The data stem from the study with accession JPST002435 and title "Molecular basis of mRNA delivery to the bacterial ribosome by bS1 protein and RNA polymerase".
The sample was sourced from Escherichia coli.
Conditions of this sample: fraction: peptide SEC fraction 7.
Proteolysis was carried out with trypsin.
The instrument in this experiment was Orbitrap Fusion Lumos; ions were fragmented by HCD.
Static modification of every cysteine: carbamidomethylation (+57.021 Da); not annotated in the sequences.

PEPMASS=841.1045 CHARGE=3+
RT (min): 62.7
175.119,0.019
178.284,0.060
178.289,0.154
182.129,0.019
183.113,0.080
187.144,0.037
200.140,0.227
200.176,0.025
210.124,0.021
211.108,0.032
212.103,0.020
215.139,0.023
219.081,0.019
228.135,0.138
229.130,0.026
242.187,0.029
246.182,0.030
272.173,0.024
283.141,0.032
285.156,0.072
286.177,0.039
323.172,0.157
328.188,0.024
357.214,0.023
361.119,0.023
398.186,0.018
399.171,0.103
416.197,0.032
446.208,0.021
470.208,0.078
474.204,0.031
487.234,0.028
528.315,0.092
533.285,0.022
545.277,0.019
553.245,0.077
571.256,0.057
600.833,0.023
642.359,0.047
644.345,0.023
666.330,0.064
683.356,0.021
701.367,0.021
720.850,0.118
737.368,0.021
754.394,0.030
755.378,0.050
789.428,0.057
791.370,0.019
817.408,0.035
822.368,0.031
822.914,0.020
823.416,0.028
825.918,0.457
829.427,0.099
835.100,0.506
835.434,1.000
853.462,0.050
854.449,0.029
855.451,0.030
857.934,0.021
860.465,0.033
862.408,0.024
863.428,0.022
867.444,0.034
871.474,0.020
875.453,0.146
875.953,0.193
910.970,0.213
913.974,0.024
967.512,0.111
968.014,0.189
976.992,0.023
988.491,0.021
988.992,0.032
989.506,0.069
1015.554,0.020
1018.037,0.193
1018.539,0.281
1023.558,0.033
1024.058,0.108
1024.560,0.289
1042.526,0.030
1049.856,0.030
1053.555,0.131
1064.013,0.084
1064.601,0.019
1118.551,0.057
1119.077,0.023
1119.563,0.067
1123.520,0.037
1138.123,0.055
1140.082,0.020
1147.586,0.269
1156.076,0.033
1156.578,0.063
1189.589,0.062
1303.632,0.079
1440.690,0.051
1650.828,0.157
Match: QVGMATLAVPIHNAEEAFNPNAVK
Reliability: 99%
Calculated mass: 2520.2795 Da
Explained intensity: 75%
Bond coverage: 18 of 23
Protein's organism: Escherichia coli
Fragment assignments: 187.14 (int. TL-CO), 200.14 (a2), 210.12 (b2-H2O), 211.11 (b2-NH3), 212.10 (int. NP), 215.14 (int. TL), 228.14 (b2), 246.18 (y2), 283.14 (int. PNA), 285.16 (b3), 286.18 (int. ATL), 357.21 (int. ATLA), 398.19 (b4-H2O), 399.17 (b4-NH3), 416.20 (b4), 470.21 (b5-NH3), 487.23 (b5), 528.32 (y5), 533.29 (int. PIHNA), 571.26 (b6-NH3), 600.83 (b12-H2O^2), 642.36 (y6), 683.36 (b7-H2O), 701.37 (b7), 720.85 (y13^2), 754.39 (b8-H2O), 755.38 (b8-NH3), 789.43 (y7), 817.41 (y15-NH3^2), 822.91 (b16-NH3^2), 823.42 (b16-NH3^2 M+1), 825.92 (y15^2), 835.10 (precursor-H2O^3), 835.43 (precursor-NH3^3), 853.46 (b9-H2O), 854.45 (b9-NH3), 855.45 (b9-NH3 M+1), 857.93 (b17-H2O^2), 860.47 (y8), 871.47 (b9), 875.45 (y16^2), 875.95 (y16^2 M+1), 910.97 (y17^2), 967.51 (y18^2), 968.01 (y18^2 M+1), 988.49 (b19-H2O^2), 988.99 (b19-NH3^2), 989.51 (y9), 1018.04 (y19^2), 1018.54 (y19^2 M+1), 1053.56 (y20^2), 1118.55 (y10), 1119.08 (y21^2), 1119.56 (y10 M+1), 1147.59 (y22^2), 1189.59 (y11), 1303.63 (y12), 1440.69 (y13), 1650.83 (y15)